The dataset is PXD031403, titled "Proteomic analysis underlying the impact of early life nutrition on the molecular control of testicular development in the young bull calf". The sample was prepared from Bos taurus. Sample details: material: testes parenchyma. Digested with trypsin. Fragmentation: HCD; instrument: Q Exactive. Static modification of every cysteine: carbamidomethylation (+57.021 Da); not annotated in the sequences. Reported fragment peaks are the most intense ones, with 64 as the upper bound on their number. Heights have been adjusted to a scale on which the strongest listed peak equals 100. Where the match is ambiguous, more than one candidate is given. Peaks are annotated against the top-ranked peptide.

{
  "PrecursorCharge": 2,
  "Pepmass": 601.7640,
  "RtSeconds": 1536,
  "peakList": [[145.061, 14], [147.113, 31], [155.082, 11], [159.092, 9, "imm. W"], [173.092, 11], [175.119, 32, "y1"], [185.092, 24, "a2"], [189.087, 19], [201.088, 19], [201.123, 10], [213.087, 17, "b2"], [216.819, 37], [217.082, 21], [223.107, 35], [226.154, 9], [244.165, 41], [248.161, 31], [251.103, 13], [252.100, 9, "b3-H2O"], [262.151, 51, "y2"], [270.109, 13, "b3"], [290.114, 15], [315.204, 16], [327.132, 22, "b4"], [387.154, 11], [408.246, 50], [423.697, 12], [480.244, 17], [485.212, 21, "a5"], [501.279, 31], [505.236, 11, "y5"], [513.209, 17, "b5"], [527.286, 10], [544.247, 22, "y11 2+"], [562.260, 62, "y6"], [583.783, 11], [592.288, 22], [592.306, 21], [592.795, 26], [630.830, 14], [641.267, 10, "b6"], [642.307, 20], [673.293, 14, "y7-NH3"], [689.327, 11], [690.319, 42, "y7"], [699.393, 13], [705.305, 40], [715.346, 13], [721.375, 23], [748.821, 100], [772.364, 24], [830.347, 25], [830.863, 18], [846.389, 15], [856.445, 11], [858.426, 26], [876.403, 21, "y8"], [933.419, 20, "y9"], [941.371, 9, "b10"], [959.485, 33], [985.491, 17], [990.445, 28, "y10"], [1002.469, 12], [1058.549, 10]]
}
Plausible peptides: {"DPGGWQGGADSR": 0.99}
Modified residues: none
Intensity explained: 32%
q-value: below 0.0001
Observed mass: 1201.513 Da
Order not fixed by the main ion series: G8-D10